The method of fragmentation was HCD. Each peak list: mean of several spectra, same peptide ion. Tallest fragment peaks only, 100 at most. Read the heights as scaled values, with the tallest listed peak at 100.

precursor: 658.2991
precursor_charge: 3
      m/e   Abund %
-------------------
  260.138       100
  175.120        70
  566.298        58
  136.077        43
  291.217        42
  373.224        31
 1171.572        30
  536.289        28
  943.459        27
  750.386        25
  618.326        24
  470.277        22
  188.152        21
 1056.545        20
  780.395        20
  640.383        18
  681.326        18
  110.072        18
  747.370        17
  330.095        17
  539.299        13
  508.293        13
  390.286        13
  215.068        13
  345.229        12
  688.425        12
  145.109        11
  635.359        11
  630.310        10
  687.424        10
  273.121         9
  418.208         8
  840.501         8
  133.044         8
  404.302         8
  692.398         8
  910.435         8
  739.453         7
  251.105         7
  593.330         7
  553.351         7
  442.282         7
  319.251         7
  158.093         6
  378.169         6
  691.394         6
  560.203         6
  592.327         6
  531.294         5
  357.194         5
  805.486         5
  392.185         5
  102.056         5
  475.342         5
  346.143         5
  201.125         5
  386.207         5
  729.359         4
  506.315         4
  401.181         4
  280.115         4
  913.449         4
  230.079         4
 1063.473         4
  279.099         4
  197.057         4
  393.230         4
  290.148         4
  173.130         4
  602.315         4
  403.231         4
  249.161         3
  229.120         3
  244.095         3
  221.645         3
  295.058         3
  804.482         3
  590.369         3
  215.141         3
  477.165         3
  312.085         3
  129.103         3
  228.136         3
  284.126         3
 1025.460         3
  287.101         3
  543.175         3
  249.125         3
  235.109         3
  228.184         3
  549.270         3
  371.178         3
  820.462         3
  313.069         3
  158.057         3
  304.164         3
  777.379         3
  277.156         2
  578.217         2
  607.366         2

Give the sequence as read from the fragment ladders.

The precursor is at m/z 658.2991, its charge is 3+, and its neutral mass is 1971.875 Da.

y series (read from the C-terminus; start 19.018, water plus a proton):
y1 175.120: +156.102 = R
y2 304.164: +129.044 = E
y3 418.208: +114.044 = N
y4 531.294: +113.086 = L/I
y5 618.326: +87.032 = S
y6 747.370: +129.044 = E
y7 910.435: +163.065 = Y
y8 1025.460: +115.025 = D
From the final y ion to the full peptide (MH+): 947.42 = unidentified residues

b ions: N-terminus first, starting mass one proton (1.007):
b1 260.138: +259.131 = D with the terminal +144.10
b2 357.194: +97.056 = P
b3 470.277: +113.083 = L/I
b ion 630.310: +160.033 = a gap (could be C + G, in either order)
b ion 777.379: +147.069 = F
b ion 1063.473: +286.094 = unidentified residues

From b 777.379, y 1025.460 and the neutral mass: 171.05 = a gap (could be G + N, in either order)

Putting the steps together: (itraq4)-DPL{160.033}F{171.05}DYESLNER. This is not a full sequence. L stands for leucine or isoleucine, which have the same mass.

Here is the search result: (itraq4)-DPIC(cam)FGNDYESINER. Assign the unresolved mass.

- C(cam): calculated 160.031, observed 160.033
- GN: calculated 171.064, observed 171.05
Its calculated mass is 1971.875 Da, and the precursor gives 1971.875.

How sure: high, 99%
Peak assignments: 175.120: y1 +R, 304.164: y2 +E, 418.208: y3 +N, 531.294: y4 +I, 618.326: y5 +S, 747.370: y6 +E, 910.435: y7 +Y, 1025.460: y8 +D, 260.138: b1 +(itraq4)-D, 357.194: b2 +P, 470.277: b3 +I, 630.310: b4 +C(cam), 777.379: b5 +F, 1063.473: b8 +GND, 158.093: y1-NH3, 401.181: y3-NH3, 729.359: y6-H2O, 442.282: a3, 602.315: a4, 287.101: internal-GND, 371.178: internal-PIC(cam), 102.056: imm(E), 133.044: imm(C(cam)), 136.077: imm(Y), 145.109: intact tag